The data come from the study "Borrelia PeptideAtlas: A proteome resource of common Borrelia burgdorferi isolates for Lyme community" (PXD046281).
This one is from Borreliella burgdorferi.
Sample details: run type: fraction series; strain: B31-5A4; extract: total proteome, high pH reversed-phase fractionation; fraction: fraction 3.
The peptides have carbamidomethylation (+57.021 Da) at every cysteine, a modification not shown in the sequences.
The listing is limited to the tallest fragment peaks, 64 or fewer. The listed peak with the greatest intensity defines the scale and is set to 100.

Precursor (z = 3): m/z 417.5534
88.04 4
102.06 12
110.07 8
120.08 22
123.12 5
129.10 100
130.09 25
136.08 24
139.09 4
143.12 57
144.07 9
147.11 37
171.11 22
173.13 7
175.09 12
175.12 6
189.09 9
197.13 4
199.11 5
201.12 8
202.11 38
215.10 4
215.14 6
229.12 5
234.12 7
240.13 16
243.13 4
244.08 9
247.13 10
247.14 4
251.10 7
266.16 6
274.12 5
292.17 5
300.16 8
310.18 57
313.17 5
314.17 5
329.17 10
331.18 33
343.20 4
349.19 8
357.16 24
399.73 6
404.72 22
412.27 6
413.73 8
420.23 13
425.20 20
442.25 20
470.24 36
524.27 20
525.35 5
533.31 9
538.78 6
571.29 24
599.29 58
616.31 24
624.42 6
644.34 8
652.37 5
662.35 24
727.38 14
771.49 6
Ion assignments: -
Putative IDs: no confident match
Observed mass: 1249.638 Da